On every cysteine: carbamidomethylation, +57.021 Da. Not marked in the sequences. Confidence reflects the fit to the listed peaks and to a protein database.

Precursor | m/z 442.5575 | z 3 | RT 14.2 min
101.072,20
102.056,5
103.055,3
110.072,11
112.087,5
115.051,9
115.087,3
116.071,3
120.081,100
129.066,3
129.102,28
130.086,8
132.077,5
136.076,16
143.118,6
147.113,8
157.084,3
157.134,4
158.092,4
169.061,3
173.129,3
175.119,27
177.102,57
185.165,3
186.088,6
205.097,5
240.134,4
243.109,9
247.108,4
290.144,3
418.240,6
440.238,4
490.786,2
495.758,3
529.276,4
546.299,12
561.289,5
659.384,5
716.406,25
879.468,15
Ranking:
1) GFGGQYGIQKDR (prob. 99%)
Modified residues: none | Molecular formula: C58H88N18O18 | Share of listed intensity explained: 76% | Bond coverage: 8 of 11 | Organism: Homo sapiens
Matched peaks: 101.072 [Q immonium]; 112.087 [R-NH3 immonium]; 115.051 [int GG]; 120.081 [F immonium]; 136.076 [Y immonium]; 158.092 [y_1-NH3]; 175.119 [y_1]; 177.102 [a_2]; 186.088 [int GQ]; 205.097 [b_2]; 243.109 [int GGQ]; 290.144 [y_2]; 418.240 [y_3]; 440.238 [y_7 2+]; 495.758 [y_8-NH3 2+]; 529.276 [y_4-NH3]; 546.299 [y_4]; 561.289 [y_10 2+]; 659.384 [y_5]; 716.406 [y_6]; 879.468 [y_7]

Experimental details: The sample material stems from Homo sapiens. Recorded for this sample: material: peripheral blood mononuclear cells; treatment: inflammatory stimulation plus dexamethasone; extract: nuclear proteins; method: Q Exactive LC-MS/MS. The protease used was trypsin. Note that fragmentation was by HCD.